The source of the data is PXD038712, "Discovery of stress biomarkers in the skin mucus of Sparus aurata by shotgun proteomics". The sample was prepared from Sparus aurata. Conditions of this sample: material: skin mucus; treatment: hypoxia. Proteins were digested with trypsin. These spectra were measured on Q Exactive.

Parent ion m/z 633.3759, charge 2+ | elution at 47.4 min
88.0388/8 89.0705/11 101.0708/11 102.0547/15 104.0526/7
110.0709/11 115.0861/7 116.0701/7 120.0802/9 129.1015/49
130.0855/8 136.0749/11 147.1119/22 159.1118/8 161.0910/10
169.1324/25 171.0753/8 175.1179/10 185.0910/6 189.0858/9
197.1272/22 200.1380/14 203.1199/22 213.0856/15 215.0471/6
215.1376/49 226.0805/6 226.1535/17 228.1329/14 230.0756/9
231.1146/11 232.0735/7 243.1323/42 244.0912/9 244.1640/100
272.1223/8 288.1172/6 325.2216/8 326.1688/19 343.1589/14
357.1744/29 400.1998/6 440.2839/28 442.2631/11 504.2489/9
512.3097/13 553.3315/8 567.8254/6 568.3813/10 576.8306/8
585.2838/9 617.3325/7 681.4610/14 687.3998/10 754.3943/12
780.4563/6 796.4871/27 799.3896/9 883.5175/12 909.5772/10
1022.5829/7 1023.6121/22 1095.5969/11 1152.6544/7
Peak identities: imm. D (88.0388), imm. E (102.0547), y_1-H2O (129.1015), y_1-NH3 (130.0855), y_1 (147.1119), internal PV-CO (169.1324), internal PV (197.1272), internal NL-CO (200.1380), a_2 (215.1376), internal EN-H2O (226.0805), y_2-H2O (226.1535), internal NL (228.1329), b_2 (243.1323), internal EN (244.0912), y_2 (244.1640), y_3-H2O (325.2216), internal NLD (343.1589), b_3 (357.1744), y_4 (440.2839), y_9^2 (512.3097), y_10-H2O^2 (567.8254), y_5 (568.3813), y_10^2 (576.8306), b_5 (585.2838), y_6 (681.4610), y_7 (796.4871), y_8 (909.5772), b_9 (1022.5829), y_9 (1023.6121), y_10 (1152.6544)
Assignment: IENLDLKPVPK
Confidence: very high, 99%
Modifications: none | Elemental formula: C58H100N14O17 | Mass error: -1.5 ppm | Matched intensity: 65% | Bonds covered: 9 of 10 | Protein match: Scinderin like b (scinlb, A0A671XT38) | Location: 74-84 | Residues the ladder does not order: P8-V9